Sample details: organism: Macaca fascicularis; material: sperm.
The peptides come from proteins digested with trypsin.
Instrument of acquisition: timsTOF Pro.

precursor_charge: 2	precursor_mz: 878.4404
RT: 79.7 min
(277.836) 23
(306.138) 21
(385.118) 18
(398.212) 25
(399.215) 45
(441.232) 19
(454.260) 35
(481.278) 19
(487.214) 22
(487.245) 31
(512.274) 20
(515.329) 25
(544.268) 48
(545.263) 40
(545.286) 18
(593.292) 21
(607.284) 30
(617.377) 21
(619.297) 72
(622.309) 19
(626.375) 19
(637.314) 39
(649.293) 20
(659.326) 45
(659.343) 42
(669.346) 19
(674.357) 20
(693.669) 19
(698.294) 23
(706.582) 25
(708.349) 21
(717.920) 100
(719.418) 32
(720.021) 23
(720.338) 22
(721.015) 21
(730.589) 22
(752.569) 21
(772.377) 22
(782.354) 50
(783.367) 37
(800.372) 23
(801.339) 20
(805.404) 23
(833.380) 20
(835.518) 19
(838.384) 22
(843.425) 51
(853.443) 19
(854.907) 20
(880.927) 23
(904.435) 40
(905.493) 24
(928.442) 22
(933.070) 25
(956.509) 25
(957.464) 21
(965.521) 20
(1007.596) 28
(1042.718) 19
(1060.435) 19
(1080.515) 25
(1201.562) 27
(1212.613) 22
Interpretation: [Glu->pyro-Glu]-EIVDPTYLWIGPNEK
Confidence: 0.40
Neutral mass: 1754.866 Da
Interpreted peaks:
(277.836) 23 (unassigned)
(306.138) 21 (unassigned)
(385.118) 18 (unassigned)
(398.212) 25 (unassigned)
(399.215) 45 (unassigned)
(441.232) 19 (unassigned)
(454.260) 35 (unassigned)
(481.278) 19 (unassigned)
(487.214) 22 (unassigned)
(487.245) 31 (y4)
(512.274) 20 (unassigned)
(515.329) 25 (unassigned)
(544.268) 48 (y5)
(545.263) 40 (unassigned)
(545.286) 18 (unassigned)
(593.292) 21 (unassigned)
(607.284) 30 (unassigned)
(617.377) 21 (unassigned)
(619.297) 72 (b6-H2O)
(622.309) 19 (unassigned)
(626.375) 19 (unassigned)
(637.314) 39 (b6)
(649.293) 20 (unassigned)
(659.326) 45 (unassigned)
(659.343) 42 (y11 2+)
(669.346) 19 (unassigned)
(674.357) 20 (unassigned)
(693.669) 19 (unassigned)
(698.294) 23 (unassigned)
(706.582) 25 (unassigned)
(708.349) 21 (unassigned)
(717.920) 100 (unassigned)
(719.418) 32 (unassigned)
(720.021) 23 (unassigned)
(720.338) 22 (unassigned)
(721.015) 21 (unassigned)
(730.589) 22 (unassigned)
(752.569) 21 (unassigned)
(772.377) 22 (a7)
(782.354) 50 (b7-H2O)
(783.367) 37 (unassigned)
(800.372) 23 (b7)
(801.339) 20 (unassigned)
(805.404) 23 (unassigned)
(833.380) 20 (unassigned)
(835.518) 19 (unassigned)
(838.384) 22 (unassigned)
(843.425) 51 (y7)
(853.443) 19 (unassigned)
(854.907) 20 (unassigned)
(880.927) 23 (unassigned)
(904.435) 40 (unassigned)
(905.493) 24 (unassigned)
(928.442) 22 (unassigned)
(933.070) 25 (unassigned)
(956.509) 25 (y8)
(957.464) 21 (unassigned)
(965.521) 20 (unassigned)
(1007.596) 28 (unassigned)
(1042.718) 19 (unassigned)
(1060.435) 19 (unassigned)
(1080.515) 25 (unassigned)
(1201.562) 27 (unassigned)
(1212.613) 22 (b10)